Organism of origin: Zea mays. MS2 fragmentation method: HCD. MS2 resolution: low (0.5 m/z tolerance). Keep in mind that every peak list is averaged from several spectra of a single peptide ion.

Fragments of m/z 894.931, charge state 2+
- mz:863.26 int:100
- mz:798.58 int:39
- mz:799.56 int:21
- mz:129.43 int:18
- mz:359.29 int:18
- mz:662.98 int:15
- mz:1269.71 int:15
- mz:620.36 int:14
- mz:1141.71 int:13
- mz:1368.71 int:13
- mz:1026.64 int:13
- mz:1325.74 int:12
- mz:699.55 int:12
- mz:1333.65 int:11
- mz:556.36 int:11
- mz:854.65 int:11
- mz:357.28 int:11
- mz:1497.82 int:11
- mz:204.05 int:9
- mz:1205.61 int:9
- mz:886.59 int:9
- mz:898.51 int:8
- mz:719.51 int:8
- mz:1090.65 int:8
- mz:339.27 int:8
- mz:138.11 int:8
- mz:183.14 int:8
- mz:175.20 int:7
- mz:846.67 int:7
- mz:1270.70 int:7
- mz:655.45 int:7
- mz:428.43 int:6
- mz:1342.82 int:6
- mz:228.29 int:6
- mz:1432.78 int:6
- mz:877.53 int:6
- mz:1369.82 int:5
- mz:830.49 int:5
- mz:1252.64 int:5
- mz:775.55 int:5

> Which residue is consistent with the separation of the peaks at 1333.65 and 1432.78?
Gap 99.13: valine (V), residue mass 99.07.

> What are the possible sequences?
KVEVQDQNEVGGM[Oxidation]PSR, very high

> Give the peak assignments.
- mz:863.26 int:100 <n/a>
- mz:798.58 int:39 <n/a>
- mz:799.56 int:21 <n/a>
- mz:129.43 int:18 <n/a>
- mz:359.29 int:18 <y3>
- mz:662.98 int:15 <n/a>
- mz:1269.71 int:15 <n/a>
- mz:620.36 int:14 <y6>
- mz:1141.71 int:13 <a10>
- mz:1368.71 int:13 <n/a>
- mz:1026.64 int:13 <n/a>
- mz:1325.74 int:12 <n/a>
- mz:699.55 int:12 <b6>
- mz:1333.65 int:11 <y12>
- mz:556.36 int:11 <a5>
- mz:854.65 int:11 <n/a>
- mz:357.28 int:11 <b3>
- mz:1497.82 int:11 <n/a>
- mz:204.05 int:9 <n/a>
- mz:1205.61 int:9 <y11>
- mz:886.59 int:9 <n/a>
- mz:898.51 int:8 <n/a>
- mz:719.51 int:8 <y7>
- mz:1090.65 int:8 <y10>
- mz:339.27 int:8 <b3-H2O>
- mz:138.11 int:8 <n/a>
- mz:183.14 int:8 <n/a>
- mz:175.20 int:7 <y1>
- mz:846.67 int:7 <n/a>
- mz:1270.70 int:7 <n/a>
- mz:655.45 int:7 <n/a>
- mz:428.43 int:6 <a4>
- mz:1342.82 int:6 <n/a>
- mz:228.29 int:6 <b2>
- mz:1432.78 int:6 <y13>
- mz:877.53 int:6 <n/a>
- mz:1369.82 int:5 <n/a>
- mz:830.49 int:5 <y8-H2O>
- mz:1252.64 int:5 <n/a>
- mz:775.55 int:5 <n/a>

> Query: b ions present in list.
b2, b3 and b6.